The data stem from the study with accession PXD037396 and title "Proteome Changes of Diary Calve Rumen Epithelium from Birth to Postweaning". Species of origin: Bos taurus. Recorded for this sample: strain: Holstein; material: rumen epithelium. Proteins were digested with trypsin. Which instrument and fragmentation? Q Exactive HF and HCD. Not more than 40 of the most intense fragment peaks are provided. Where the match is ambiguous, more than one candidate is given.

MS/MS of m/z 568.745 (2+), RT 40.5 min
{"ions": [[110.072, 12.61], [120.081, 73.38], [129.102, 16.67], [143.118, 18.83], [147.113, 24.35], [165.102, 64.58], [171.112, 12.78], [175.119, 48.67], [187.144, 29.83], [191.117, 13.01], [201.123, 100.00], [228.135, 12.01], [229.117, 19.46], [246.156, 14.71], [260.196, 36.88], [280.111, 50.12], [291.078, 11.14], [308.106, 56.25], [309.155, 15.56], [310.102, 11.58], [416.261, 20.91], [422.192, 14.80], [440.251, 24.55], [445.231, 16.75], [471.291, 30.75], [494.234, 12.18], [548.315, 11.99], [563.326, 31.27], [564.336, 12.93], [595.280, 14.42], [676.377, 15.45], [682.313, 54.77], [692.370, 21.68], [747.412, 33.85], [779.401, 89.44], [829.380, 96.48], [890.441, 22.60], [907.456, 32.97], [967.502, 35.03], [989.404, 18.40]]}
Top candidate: FC(cam)FSTFGDR
Posterior probability: 0.99
Next best: none found
Modifications: carbamidomethylation on C2
Formula: C51H69N13O15S
Cleavages seen: 6 of 8
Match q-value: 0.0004
Neutral mass: 1135.475 Da
Identified fragments: 175.119 -> y1, 494.234 -> y4, 595.280 -> y5, 682.313 -> y6, 829.380 -> y7, 989.404 -> y8, 308.106 -> b2, 280.111 -> a2, 120.081 -> F immonium
Probable second peptide in the scan: DLQSEFGIAR, charge 2, m/z 568.29; its peaks: 229.117 -> b2, 246.156 -> y2, 416.261 -> y4, 563.326 -> y5, 692.370 -> y6, 779.401 -> y7, 907.456 -> y8